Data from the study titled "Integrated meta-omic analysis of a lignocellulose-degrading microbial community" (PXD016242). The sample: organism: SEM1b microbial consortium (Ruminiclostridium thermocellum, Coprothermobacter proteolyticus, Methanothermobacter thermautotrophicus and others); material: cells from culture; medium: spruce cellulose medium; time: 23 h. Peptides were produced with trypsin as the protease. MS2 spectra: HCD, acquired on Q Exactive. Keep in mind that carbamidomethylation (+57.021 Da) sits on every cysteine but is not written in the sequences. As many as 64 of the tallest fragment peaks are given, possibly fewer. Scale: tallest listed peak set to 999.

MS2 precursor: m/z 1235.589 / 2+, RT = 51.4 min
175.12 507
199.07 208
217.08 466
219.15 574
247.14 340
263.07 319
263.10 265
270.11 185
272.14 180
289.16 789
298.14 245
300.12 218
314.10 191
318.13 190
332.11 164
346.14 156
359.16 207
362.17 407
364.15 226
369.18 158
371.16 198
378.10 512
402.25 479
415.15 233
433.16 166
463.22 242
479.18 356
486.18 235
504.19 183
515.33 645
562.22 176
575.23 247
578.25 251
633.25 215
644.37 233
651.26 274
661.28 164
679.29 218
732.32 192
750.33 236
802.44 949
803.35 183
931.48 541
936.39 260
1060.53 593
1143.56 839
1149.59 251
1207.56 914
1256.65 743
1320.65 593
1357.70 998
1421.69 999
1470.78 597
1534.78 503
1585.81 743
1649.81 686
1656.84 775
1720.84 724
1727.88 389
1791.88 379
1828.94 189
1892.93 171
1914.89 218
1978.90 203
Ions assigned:
m/z 1421.69: y12
m/z 1357.70: y12-CH4SO
m/z 802.44: y7
m/z 1207.56: y10
m/z 1143.56: y10-CH4SO
m/z 289.16: y2
m/z 1656.84: y15-CH4SO
m/z 1585.81: y14-CH4SO
m/z 1256.65: y11-CH4SO
m/z 1720.84: y15
m/z 1649.81: y14
m/z 515.33: y4
m/z 1470.78: y13-CH4SO
m/z 1060.53: y9
m/z 1320.65: y11
m/z 219.15: a2
m/z 931.48: y8
m/z 175.12: y1
m/z 1534.78: y13
m/z 402.25: y3
m/z 217.08: int DT
m/z 362.17: b3
m/z 1727.88: y16-CH4SO
m/z 1791.88: y16
m/z 479.18: int FDTD
m/z 247.14: b2
m/z 263.10: int FD
m/z 936.39: b9
m/z 578.25: b5
m/z 463.22: b4
m/z 750.33: b7
m/z 644.37: y5
m/z 364.15: int FDT
m/z 300.12: int TDT-H2O
m/z 679.29: b6
m/z 199.07: int DT-H2O
m/z 359.16: int DTAA
m/z 732.32: b7-H2O
m/z 314.10: int DTD-H2O
m/z 318.13: int TDT
m/z 1828.94: y17-CH4SO
m/z 803.35: b8-H2O
m/z 272.14: y2-NH3
m/z 1892.93: y17
m/z 433.16: int DTDT
m/z 661.28: b6-H2O
m/z 332.11: int DTD
m/z 346.14: int FDT-H2O
Sequence: VFDTDTAADLTIM[Oxidation]EEGTELINR - high, 99%
Modifications: oxidation on M13
Theoretical neutral mass: 2469.1581 Da
Intensity explained: 85%
Bonds covered: 19 of 21
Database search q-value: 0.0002
Source protein: Hydrogenase, Fe-only (Cthe_0342, A3DCA1)
Precursor neutral mass: 2469.163 Da
Order not fixed by the main ion series: V1-F2, G16-T17